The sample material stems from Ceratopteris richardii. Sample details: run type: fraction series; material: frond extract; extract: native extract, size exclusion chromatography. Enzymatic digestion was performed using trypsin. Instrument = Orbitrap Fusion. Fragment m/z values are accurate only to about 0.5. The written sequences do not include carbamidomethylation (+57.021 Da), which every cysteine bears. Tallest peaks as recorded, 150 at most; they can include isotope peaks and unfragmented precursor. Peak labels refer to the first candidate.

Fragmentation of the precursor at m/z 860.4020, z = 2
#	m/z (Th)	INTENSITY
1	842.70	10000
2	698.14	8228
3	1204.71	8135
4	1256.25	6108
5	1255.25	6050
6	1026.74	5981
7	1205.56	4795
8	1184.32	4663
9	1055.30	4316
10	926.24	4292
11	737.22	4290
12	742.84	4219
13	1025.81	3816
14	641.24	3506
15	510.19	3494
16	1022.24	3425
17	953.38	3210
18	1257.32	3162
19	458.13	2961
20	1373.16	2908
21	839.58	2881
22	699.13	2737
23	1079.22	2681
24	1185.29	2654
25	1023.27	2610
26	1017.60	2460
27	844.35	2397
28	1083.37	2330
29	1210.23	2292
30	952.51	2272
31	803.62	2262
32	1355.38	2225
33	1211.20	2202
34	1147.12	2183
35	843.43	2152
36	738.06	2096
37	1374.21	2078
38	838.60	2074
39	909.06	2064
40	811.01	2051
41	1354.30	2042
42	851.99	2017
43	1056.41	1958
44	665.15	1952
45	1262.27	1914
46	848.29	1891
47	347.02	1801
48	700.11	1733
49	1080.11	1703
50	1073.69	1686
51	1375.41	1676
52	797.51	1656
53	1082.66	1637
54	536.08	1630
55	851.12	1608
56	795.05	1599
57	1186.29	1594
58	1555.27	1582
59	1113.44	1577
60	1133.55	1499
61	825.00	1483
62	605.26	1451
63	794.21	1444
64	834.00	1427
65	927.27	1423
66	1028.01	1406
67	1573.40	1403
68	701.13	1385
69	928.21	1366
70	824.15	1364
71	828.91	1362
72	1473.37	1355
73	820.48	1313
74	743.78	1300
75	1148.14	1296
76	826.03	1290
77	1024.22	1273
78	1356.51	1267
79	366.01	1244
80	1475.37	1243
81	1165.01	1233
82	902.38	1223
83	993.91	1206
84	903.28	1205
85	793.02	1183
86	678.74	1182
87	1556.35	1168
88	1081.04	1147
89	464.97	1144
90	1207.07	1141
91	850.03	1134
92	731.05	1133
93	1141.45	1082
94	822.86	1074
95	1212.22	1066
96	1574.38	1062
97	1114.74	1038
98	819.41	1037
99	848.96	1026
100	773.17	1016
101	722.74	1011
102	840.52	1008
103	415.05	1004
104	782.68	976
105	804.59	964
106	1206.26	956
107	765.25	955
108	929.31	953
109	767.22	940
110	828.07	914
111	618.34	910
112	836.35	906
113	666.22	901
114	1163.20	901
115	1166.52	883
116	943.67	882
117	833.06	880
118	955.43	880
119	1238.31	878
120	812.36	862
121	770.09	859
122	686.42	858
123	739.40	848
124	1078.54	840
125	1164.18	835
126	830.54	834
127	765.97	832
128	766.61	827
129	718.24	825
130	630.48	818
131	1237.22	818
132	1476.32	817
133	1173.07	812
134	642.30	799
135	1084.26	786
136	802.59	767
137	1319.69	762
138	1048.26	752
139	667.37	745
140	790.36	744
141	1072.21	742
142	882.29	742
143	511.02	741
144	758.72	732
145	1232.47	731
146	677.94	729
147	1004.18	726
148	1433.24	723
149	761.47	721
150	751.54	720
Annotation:
347.02	y3
366.01	b3
464.97	b4
510.19	y4
511.02	y4 13C
536.08	b5
641.24	y5
642.30	y5 13C
665.15	b6
666.22	b6 13C
698.14	y6
699.13	y6 13C
794.21	b7 or y7-NH3
851.12	p-H2O^2+
926.24	y8
927.27	y8 13C
1004.18	b9-H2O
1022.24	b9
1023.27	b9 13C
1055.30	y9
1056.41	y9 13C
1079.22	b10
1080.11	b10 13C
1184.32	y10
1185.29	y10 13C
1210.23	b11
1211.20	b11 13C
1238.31	y11-NH3
1255.25	y11
1355.38	b12-H2O
1356.51	b12-H2O 13C
1573.40	b14
1574.38	b14 13C
Top hit: AYMVAEEDIGMYTVK
ID confidence: 0.99
Mods: none
Molecular formula: C76H118N16O25S2
Theoretical neutral mass: 1718.7895 Da
Error: -0.1 ppm
Matched intensity: 29%
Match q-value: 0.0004
Protein: NmrA-like domain-containing protein (KP509_02G102700, A0A8T2V979)
Residues: 186-200
Organism: Ceratopteris richardii
Precursor neutral mass: 1718.789 Da
Order not fixed by the main ion series: A1-M3, D8-I9, T13-V14